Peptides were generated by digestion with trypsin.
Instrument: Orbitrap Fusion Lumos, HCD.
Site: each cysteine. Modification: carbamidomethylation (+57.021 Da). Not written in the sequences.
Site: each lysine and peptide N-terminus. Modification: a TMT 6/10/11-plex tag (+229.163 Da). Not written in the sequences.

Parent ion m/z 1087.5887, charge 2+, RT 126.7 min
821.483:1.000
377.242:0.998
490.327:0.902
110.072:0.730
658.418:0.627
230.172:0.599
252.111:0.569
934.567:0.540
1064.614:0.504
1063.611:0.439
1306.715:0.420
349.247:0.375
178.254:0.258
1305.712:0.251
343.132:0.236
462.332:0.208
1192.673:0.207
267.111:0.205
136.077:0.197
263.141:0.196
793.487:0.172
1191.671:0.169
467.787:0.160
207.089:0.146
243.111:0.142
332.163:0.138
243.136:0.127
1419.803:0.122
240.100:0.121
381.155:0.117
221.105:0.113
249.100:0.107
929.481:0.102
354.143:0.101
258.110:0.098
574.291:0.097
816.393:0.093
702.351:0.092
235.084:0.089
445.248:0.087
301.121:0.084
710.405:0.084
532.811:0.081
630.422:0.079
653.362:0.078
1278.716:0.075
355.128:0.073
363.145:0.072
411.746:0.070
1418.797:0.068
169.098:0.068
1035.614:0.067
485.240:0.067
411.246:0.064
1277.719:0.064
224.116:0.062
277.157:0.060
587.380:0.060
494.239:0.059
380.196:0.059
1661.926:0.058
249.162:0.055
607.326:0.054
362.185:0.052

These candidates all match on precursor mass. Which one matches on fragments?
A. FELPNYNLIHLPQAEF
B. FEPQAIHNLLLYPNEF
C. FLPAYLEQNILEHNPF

Final answer: C, FLPAYLEQNILEHNPF.

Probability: 99%
Fragment assignments: immonium H = 110.072; immonium Y = 136.077; internal-PA = 169.098; internal-HN-CO = 224.116; whole tag = 230.172; internal-EQ-H2O = 240.100; internal-QN = 243.111; internal-LE = 243.136; internal-EH-H2O = 249.100; internal-YL-CO = 249.162; internal-HN = 252.111; internal-EQ = 258.110; y2 = 263.141; internal-EH = 267.111; internal-YL = 277.157; internal-PAY = 332.163; a1 = 349.247; internal-LEH-H2O = 362.185; internal-EHN-H2O = 363.145; b1 = 377.242; internal-LEH = 380.196; internal-EHN = 381.155; internal-LPAY = 445.248; a2 = 462.332; internal-LEQN = 485.240; b2 = 490.327; internal-LEHN = 494.239; internal-PAYLE = 574.291; b3 = 587.380; a4 = 630.422; b4 = 658.418; internal-PAYLEQ = 702.351; a5 = 793.487; b5 = 821.483; b6 = 934.567; a7 = 1035.614; b7 = 1063.611; b7 13C = 1064.614; b8 = 1191.671; b8 13C = 1192.673; a9 = 1277.719; a9 13C = 1278.716; b9 = 1305.712; b10 = 1418.797